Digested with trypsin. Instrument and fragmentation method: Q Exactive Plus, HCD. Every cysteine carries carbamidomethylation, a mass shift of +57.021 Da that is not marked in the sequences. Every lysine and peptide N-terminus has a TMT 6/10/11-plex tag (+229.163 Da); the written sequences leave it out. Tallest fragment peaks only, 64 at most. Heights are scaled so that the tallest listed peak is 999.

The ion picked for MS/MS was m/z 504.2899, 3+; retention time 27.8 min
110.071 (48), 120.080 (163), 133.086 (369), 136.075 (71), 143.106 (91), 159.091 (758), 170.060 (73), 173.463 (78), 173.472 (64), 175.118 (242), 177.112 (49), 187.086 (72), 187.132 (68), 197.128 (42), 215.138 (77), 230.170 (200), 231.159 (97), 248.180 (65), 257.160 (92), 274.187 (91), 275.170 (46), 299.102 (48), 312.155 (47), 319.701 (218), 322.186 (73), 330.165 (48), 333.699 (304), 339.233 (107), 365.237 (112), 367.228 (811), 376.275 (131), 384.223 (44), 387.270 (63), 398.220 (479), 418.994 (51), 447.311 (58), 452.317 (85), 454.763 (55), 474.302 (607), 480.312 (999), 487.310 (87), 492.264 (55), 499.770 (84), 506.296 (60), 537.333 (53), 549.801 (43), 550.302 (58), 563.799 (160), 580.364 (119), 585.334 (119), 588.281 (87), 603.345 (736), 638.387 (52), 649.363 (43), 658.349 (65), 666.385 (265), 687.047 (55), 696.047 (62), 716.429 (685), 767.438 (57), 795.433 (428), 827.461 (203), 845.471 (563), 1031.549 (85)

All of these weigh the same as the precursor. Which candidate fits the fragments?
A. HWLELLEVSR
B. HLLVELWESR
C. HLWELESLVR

C, namely HLWELESLVR.

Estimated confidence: 99%
Peak assignments:
mz,ion
110.07,Imm-H
159.09,Imm-W
175.12,y1
230.17,cleaved tag
257.16,y2-NH3
274.19,y2
312.16,internal-LES-H2O
330.17,internal-LES
333.70,b3²⁺
339.23,a1
367.23,b1
387.27,y3
398.22,b4²⁺
452.32,a2
454.76,b5²⁺
474.30,y4
480.31,b2
585.33,y5-H2O
603.35,y5
666.39,b3
716.43,y6
767.44,a4
795.43,b4
827.46,y7-H2O
845.47,y7
1031.55,y8